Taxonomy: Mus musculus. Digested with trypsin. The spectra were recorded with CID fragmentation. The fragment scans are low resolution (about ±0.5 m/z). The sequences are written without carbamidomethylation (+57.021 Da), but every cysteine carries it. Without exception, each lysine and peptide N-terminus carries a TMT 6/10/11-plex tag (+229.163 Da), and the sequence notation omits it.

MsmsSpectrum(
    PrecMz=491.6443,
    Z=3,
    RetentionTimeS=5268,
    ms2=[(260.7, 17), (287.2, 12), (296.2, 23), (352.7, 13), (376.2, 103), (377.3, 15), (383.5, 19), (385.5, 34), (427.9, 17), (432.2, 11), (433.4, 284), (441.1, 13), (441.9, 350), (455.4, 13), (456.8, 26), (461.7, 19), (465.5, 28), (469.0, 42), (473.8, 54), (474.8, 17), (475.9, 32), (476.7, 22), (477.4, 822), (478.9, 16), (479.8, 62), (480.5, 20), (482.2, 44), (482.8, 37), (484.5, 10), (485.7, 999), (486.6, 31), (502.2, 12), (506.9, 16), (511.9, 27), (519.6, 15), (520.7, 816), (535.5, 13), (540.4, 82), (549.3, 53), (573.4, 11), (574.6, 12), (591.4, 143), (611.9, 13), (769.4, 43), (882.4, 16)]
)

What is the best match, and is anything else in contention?
VGIVGNLASGK (99%)

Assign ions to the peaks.
296.2 -> y4^2+, 376.2 -> y1, 377.3 -> y1 isotope, 385.5 -> b6^2+, 433.4 -> y2, 441.9 -> b7^2+, 477.4 -> b8^2+, 485.7 -> parent-H2O^3+, 511.9 -> b9-H2O^2+, 520.7 -> b9^2+, 540.4 -> b10-H2O^2+, 549.3 -> b10^2+, 591.4 -> y4, 769.4 -> b6